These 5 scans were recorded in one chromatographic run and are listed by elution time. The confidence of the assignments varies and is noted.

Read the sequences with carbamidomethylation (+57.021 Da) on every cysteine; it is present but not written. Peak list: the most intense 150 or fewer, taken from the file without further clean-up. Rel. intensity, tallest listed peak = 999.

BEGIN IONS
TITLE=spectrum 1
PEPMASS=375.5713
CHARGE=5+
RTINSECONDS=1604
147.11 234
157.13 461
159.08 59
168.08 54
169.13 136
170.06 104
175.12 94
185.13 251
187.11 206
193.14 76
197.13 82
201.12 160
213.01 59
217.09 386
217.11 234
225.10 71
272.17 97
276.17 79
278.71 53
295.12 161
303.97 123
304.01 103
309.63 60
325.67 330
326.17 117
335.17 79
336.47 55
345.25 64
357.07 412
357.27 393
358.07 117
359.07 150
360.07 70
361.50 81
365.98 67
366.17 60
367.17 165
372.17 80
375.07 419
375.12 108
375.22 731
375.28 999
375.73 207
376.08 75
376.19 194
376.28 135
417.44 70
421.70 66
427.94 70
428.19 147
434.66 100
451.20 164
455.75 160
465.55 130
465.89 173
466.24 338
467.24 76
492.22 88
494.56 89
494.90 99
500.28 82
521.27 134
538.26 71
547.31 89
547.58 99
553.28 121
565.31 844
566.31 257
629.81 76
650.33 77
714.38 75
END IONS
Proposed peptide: no confident match

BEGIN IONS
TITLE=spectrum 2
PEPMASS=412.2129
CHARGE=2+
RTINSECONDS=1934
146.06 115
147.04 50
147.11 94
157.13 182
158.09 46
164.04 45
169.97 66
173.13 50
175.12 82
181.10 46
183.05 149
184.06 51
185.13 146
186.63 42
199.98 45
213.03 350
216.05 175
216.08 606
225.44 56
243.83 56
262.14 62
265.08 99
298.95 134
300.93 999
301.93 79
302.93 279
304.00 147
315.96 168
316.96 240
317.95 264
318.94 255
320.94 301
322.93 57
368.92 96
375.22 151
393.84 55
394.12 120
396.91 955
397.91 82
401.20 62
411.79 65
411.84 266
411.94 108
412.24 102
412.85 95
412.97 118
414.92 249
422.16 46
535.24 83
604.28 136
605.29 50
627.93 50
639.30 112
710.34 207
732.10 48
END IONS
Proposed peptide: IASEFEK (weak)
Explained peaks:
| m/z | ion |
|---|---|
| 710.34 | y6 |
| 157.13 | a2 |
| 185.13 | b2 |
| 639.30 | y5 |
| 147.11 | y1 |
| 535.24 | y4-NH3 |
| 401.20 | b4 |

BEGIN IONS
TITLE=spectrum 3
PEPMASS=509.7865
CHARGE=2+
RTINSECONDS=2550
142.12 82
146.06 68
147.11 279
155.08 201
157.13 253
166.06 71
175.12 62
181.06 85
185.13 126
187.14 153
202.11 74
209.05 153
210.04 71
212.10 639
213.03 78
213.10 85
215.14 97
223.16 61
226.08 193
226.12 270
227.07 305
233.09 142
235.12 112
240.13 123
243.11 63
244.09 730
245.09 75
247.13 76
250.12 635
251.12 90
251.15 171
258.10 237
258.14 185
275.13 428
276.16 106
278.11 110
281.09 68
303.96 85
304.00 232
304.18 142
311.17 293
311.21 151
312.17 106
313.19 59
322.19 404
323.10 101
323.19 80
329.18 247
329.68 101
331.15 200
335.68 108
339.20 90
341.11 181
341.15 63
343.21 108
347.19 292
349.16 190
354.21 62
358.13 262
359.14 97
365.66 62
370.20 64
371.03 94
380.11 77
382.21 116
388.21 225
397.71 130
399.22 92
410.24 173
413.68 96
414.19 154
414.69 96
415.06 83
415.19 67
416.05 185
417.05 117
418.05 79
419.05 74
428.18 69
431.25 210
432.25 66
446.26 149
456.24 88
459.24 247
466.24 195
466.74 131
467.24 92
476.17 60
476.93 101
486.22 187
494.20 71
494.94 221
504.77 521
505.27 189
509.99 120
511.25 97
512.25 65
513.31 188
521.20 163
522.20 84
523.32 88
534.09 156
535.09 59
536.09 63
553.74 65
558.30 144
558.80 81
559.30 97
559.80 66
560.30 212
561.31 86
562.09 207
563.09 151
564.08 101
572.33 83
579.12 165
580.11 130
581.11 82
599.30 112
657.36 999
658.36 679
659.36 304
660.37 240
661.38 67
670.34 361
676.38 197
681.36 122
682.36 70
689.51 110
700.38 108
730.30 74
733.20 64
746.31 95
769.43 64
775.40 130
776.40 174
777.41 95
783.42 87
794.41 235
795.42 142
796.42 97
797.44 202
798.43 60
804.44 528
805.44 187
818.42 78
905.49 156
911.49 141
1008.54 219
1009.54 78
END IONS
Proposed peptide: ITGAYGLPAR (weak)
Explained peaks:
| m/z | ion |
|---|---|
| 804.44 | y8 |
| 676.38 | b7 |
| 513.31 | y5 |
| 805.44 | y8 13C |
| 905.49 | y9 |
| 187.14 | a2 |
| 343.21 | y3 |
| 215.14 | b2 |
| 175.12 | y1 |

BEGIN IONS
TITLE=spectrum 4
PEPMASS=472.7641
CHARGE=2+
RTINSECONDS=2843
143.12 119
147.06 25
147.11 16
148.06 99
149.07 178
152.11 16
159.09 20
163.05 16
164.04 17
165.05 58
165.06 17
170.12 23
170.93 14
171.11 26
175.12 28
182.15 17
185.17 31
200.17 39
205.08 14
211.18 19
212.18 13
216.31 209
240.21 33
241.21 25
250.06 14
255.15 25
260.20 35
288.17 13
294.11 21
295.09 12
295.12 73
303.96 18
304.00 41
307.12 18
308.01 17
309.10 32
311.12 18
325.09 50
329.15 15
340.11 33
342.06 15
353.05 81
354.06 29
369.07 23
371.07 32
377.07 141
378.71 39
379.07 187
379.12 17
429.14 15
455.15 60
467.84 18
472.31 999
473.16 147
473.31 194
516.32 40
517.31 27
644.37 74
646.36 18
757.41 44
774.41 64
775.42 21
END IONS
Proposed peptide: AVQEAWLK (moderate)
Explained peaks:
| m/z | ion |
|---|---|
| 143.12 | a2 |
| 774.41 | y6 |
| 378.71 | y6-H2O 2+ |
| 260.20 | y2 |
| 517.31 | y4 |
| 171.11 | b2 |
| 159.09 | immonium W |
| 646.36 | y5 |
| 147.11 | y1 |

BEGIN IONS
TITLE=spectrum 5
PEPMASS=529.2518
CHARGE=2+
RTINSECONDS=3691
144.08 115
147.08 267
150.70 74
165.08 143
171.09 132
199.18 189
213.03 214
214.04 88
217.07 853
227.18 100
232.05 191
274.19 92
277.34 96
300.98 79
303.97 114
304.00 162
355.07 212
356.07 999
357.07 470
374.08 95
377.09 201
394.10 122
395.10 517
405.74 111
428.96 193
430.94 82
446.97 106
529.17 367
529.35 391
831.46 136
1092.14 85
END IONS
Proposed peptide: no peptide assigned

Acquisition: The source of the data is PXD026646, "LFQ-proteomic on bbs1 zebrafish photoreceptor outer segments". The material is from Danio rerio. For digestion, trypsin was used. The measurements used Q Exactive HF as the mass spectrometer and HCD for fragmentation.